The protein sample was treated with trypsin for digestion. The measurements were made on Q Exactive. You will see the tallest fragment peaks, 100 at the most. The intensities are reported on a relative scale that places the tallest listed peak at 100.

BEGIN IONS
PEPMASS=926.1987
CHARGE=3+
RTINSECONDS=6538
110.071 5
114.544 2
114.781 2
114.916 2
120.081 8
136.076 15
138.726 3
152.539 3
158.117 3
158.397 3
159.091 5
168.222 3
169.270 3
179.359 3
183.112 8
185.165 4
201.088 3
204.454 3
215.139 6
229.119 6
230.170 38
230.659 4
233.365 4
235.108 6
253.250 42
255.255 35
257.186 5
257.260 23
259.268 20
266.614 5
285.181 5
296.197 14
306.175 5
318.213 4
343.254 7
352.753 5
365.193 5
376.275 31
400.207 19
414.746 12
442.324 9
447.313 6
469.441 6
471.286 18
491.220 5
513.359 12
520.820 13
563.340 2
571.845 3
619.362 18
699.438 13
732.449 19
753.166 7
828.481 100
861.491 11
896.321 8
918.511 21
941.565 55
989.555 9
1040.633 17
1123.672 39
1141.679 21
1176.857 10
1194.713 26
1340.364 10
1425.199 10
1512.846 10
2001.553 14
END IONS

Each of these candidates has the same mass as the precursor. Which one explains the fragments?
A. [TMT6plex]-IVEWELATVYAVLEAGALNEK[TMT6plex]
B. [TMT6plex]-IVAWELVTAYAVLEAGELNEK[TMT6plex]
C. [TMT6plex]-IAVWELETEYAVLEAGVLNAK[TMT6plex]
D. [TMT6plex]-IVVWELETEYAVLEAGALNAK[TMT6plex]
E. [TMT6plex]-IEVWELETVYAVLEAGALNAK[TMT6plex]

Choice B ([TMT6plex]-IVAWELVTAYAVLEAGELNEK[TMT6plex]). Matched b and y ions by option: 5 for A, 14 for B, 8 for C, 4 for D and 3 for E.

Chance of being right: 0.90
Ions assigned: 136.076 imm Y; 159.091 imm W; 201.088 int. EA; 230.170 tag ion; 235.108 int. AY; 343.254 b1; 376.275 y1; 442.324 b2; 513.359 b3; 619.362 y3; 699.438 b4; 732.449 y4; 828.481 b5; 861.491 y5; 918.511 y6; 941.565 b6; 989.555 y7; 1040.633 b7; 1123.672 b8-18; 1141.679 b8; 1194.713 b9-18